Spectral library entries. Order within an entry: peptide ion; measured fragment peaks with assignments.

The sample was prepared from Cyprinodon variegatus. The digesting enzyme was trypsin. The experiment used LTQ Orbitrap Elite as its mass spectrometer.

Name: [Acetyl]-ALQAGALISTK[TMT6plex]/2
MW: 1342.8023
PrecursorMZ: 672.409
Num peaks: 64
101.071 20 immonium Q
117.866 5
155.082 9
172.108 15
177.096 5
177.103 7
200.103 23 internal-AGA
201.124 5
230.170 69 intact tag
242.150 70 internal-GAL
244.166 30
251.248 62
253.242 54
255.248 69
255.261 53
257.125 15 internal-QAG
257.256 23
257.268 37
261.269 23
283.141 6
301.243 25
309.820 5
310.153 7
311.135 9
313.188 14 internal-LQA
316.751 5
328.162 7 internal-QAGA
329.238 39
355.197 44 b3
367.230 5
376.276 38 y1
396.223 7
426.235 39 b4
429.089 37
438.268 5
442.323 19
453.271 67
468.426 5
477.324 40 y2
483.257 28 b5
506.938 5
509.591 6
513.395 7
536.513 5
546.349 6 y3-H2O
559.398 5
564.355 100 y3
648.655 7
659.435 5 y4-H2O
677.439 60 y4
694.768 6
757.904 6
774.103 6
790.525 22 y5
792.415 8
810.367 6
869.634 8
880.182 9
914.512 6
918.576 32 y7
990.887 7
994.673 10
999.571 8
1200.439 9
ID confidence: almost certain, 99%

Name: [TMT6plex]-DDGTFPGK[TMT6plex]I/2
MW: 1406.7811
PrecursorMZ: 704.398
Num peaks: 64
120.081 2 immonium F
132.141 2
172.108 2
173.150 4
175.119 2
177.102 6
186.153 4
188.160 3
230.170 38 intact tag
251.248 76
253.242 70
255.249 100
255.261 53
257.256 33
257.268 31
261.268 32
273.213 5
276.171 2
345.197 13 b1
351.312 2
376.276 6
388.239 4
429.088 10
445.721 2
460.224 19 b2
488.317 8
489.359 4 y2
517.244 8 b3
530.350 7
546.379 5 y3
574.267 6
590.298 15 a4
600.283 6 b4-H2O
609.869 2
618.293 25 b4
624.853 3
639.350 2
643.435 38 y4
693.338 3
721.337 3
737.368 20 a5
747.350 3 b5-H2O
765.362 20 b5
790.501 3 y5
820.501 2
891.425 3
919.427 2 b7
948.569 5 y7
975.341 2
984.001 2
1004.847 2
1063.591 3 y8
1085.901 2
1094.579 2
1137.579 3
1139.573 6
1178.619 3
1233.643 3
1249.666 3
1250.658 6
1252.670 8
1294.702 13
1363.755 6
1407.786 32 prec
ID confidence: almost certain, 99%